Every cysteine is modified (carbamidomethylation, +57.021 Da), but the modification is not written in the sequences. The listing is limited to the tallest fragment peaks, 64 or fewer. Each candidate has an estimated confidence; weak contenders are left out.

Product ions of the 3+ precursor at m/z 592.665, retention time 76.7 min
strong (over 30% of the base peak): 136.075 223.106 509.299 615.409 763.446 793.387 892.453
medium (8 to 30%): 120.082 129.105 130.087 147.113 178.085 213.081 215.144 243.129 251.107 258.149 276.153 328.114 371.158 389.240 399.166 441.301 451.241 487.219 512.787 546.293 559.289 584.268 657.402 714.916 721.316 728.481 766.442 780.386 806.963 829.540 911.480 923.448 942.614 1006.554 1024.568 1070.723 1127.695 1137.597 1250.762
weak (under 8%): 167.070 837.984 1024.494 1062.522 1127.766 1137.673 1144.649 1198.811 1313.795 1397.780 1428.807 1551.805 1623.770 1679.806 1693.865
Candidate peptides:
1. YSPDDAGKLTLLILEK (99%)
Modifications: none
Calculated mass: 1774.9717 Da
Bond coverage: 12 of 15
Observed mass: 1774.973 Da
Peak identities:
* 130.087 = y1-NH3
* 136.075 = Imm-Y
* 147.113 = y1
* 223.106 = a2
* 251.107 = b2
* 258.149 = y2-H2O
* 276.153 = y2
* 328.114 = internal PDD
* 389.240 = y3
* 509.299 = y14^3+
* 584.268 = internal PDDAGK
* 615.409 = y5
* 657.402 = y12^2+
* 714.916 = y13^2+
* 728.481 = y6
* 763.446 = y14^2+
* 806.963 = y15^2+
* 829.540 = y7
* 942.614 = y8
* 1070.723 = y9
* 1313.795 = y12
* 1428.807 = y13

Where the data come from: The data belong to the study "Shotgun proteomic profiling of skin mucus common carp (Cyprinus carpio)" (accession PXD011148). Sample organism: Cyprinus carpio. Conditions of this sample: material: skin mucus; treatment: Ichthyophthirius multifiliis exposure by cohabitation; time: 1 day post-exposure; group: exposed 1 day. The protease used was trypsin. Spectra from TripleTOF 5600.